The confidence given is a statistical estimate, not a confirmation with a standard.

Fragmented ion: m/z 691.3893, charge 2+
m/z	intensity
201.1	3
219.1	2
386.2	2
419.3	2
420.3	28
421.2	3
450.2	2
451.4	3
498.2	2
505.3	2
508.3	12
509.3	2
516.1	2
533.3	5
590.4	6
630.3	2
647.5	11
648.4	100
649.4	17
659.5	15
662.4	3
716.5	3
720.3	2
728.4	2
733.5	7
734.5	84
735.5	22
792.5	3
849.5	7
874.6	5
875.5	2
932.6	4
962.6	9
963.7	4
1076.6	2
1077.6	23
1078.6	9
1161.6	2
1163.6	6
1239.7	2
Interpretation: (+304.21)-DIDPEGK(+304.21)
How sure: 98%
Elemental formula: C46[13C]14H100N14[15N]2O20
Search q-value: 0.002
Precursor neutral mass: 1380.764 Da
Order not shown by the fragments: P4-E5
Peak identities:
ion	m/z
b1	420.3
b1 M+1	421.2
y1	451.4
a2	505.3
y2	508.3
y2 M+1	509.3
b2	533.3
b3	648.4
b3 M+1	649.4
y4-18	716.5
y4	734.5
y4 M+1	735.5
y5	849.5
b5	874.6
b5 M+1	875.5
y6	962.6
y6 M+1	963.7

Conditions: Organism of origin: Rattus rattus. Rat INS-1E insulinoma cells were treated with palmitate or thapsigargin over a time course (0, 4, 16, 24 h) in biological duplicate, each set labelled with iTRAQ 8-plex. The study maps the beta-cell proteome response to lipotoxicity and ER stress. Conditions of this sample: material: INS-1E insulinoma cells; strain: INS-1E. Enzyme: trypsin. The fragmentation method was CID, and the measurements were made on LTQ Orbitrap Velos. Fragment tolerance: 0.5 m/z.